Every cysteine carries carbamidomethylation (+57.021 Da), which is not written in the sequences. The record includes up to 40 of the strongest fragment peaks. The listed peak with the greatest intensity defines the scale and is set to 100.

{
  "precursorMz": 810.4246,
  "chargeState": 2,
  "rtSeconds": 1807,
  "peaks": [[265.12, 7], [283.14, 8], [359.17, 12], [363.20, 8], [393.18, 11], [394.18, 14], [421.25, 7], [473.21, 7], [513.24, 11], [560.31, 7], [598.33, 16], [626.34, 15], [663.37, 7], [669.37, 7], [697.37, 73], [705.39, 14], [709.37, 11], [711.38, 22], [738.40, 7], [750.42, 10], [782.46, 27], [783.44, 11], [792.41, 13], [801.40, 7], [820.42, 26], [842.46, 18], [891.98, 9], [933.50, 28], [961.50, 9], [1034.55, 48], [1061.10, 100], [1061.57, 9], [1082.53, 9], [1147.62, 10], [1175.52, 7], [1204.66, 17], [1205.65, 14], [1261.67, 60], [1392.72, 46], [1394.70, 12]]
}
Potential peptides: {"NIMGGLTLDQTLTSR": "very strong"}
Formula: C67H118N20O24S
Monoisotopic mass: 1618.8349 Da
Precursor error: -0.1 ppm
Protein: Protein QmcA (MXAN_3984, Q1D5A9)
Location: 133-147
Residues whose order the peaks leave open: N1-I2, Q10-L12, T13-R15
Ions assigned:
363.20	y3
705.39	y6
820.42	y7
933.50	y8
1034.55	y9
1147.62	y10
1204.66	y11
1261.67	y12
1392.72	y13
359.17	b3
473.21	b5
560.31	y5-NH3

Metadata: In terms of species, the sample is from Myxococcus xanthus DK 1622. Experimental condition: strain: DK1622 background; material: cells. Cleaved with trypsin. These are HCD spectra acquired on Orbitrap Exploris 480.